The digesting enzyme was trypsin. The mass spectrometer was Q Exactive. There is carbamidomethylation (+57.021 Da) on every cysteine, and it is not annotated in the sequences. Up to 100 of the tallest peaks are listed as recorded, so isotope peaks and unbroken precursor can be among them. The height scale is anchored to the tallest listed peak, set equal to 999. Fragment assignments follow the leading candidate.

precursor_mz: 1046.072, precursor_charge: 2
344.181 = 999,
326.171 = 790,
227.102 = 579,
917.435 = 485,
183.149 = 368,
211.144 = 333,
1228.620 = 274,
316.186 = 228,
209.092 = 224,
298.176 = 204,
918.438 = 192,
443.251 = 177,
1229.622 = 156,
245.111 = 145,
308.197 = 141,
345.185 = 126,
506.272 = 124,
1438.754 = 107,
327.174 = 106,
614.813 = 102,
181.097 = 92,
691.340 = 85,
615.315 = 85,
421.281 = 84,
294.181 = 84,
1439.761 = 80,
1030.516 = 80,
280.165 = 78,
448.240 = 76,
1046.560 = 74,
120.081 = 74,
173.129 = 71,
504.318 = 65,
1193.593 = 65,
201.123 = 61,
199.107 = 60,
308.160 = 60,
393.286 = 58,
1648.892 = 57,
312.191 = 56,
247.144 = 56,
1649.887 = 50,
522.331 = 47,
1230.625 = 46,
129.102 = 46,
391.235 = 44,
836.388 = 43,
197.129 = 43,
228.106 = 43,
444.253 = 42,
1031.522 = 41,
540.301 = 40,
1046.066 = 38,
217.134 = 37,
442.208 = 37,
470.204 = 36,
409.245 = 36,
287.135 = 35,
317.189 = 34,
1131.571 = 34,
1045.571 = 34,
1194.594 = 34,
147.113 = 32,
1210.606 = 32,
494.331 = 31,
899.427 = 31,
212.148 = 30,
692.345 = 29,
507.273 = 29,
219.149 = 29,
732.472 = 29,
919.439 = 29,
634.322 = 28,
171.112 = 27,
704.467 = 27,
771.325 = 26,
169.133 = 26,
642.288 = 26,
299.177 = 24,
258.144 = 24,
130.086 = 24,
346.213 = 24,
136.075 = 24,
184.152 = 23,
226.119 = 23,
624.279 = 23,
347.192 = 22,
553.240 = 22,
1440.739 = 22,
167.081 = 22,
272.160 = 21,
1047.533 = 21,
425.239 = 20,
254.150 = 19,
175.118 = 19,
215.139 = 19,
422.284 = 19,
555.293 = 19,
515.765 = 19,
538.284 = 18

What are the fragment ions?
y1 +K 147.113
y3 +AE 347.192
y4 +T 448.240
y5 +W 634.322
y6 +G 691.340
y8 +PE 917.435
y9 +L 1030.516
y9²⁺ 515.765
y10 +T 1131.571
y11 +P 1228.620
y11²⁺ 614.813
y13 +PL 1438.754
y15 +PL 1648.892
b2 +[Acetyl]-TT 245.111
b3 +V 344.181
b4 +V 443.251
b5 +P 540.301
y1-H2O 129.102
y1-NH3 130.086
y2-H2O 258.144
y8-H2O 899.427
y11-H2O 1210.606
b2-H2O 227.102
b3-H2O 326.171
b4-H2O 425.239
a3 316.186
precursor²⁺ 1046.066
internal VP-CO 169.133
internal PT-CO 171.112
internal TV-CO 173.129
internal PT-H2O 181.097
internal PL-CO 183.149
internal VP 197.129
internal PT 199.107
internal TV 201.123
internal PL 211.144
internal TL 215.139
internal LPT-H2O 294.181
internal PLP 308.197
internal LPT 312.191
internal PLPT 409.245
internal PLPL 421.281
internal PEGW 470.204
internal PLPTL 522.331
internal PTLPE 538.284
internal PEGWTA 642.288
internal PL-CO iso1 184.152
internal PL iso1 212.148
b2-H2O iso1 228.106
a3 iso1 317.189
b3-H2O iso1 327.174
b3 iso1 345.185
internal PLPL iso1 422.284
b4 iso1 444.253
y11²⁺ iso1 615.315
y6 iso1 692.345
y8 iso1 918.438
y8 iso2 919.439
y9 iso1 1031.522
precursor²⁺ iso1 1046.560
y11 iso1 1229.622
y11 iso2 1230.625
y13 iso1 1439.761
y15 iso1 1649.887

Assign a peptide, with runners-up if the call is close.
- [Acetyl]-TTVVPLPLPTLPEGWTAEK, probability 0.99

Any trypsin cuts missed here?
No missed sites.